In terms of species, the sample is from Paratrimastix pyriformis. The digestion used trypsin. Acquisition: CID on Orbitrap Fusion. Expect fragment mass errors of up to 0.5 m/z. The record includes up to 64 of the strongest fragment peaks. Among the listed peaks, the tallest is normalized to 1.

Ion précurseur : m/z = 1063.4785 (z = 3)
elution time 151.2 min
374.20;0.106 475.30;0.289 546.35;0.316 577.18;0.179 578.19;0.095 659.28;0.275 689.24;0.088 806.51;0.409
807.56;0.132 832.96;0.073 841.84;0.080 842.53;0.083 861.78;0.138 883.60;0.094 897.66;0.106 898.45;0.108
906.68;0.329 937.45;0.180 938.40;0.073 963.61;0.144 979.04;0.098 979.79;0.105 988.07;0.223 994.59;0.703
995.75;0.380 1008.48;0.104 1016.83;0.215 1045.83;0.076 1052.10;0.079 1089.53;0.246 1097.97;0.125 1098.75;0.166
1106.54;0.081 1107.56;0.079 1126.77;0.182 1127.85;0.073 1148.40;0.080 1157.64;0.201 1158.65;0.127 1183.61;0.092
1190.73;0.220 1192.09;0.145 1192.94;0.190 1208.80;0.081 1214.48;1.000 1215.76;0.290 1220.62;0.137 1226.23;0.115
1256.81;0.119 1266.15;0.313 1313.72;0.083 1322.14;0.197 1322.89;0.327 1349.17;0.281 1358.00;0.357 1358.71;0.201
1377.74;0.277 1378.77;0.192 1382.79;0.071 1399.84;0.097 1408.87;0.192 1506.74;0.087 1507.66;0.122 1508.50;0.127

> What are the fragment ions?
374.20 (y3+); 475.30 (y4+); 546.35 (y5+); 806.51 (y7+); 807.56 (y7+ isotope); 832.96 (b16-H2O++); 841.84 (b16++); 897.66 (b17-H2O++); 906.68 (b17++); 937.45 (y8+); 938.40 (y8+ isotope); 979.04 (b18-H2O++); 988.07 (b18++); 994.59 (y9+); 995.75 (y9+ isotope); 1016.83 (b19++); 1097.97 (b20++); 1098.75 (y19++); 1106.54 (b11+); 1126.77 (b21++); 1157.64 (y10+); 1158.65 (y10+ isotope); 1192.09 (b22++); 1214.48 (y11+); 1256.81 (b23-H2O++); 1322.14 (b24++); 1358.00 (b25++); 1377.74 (y12+); 1378.77 (y12+ isotope); 1382.79 (b13+); 1506.74 (y13+); 1507.66 (b28++)

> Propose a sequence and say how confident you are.
DGHGPAWANSLFEDNAEYGYGMFLATAQR, confident

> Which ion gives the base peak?
Peak at m/z 1214.48, assigned y11+: the last 11 residues (GYGMFLATAQR), charge 1+.

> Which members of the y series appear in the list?
y3, y4, y5, y7, y8, y9, y10, y11, y12, y13 and y19.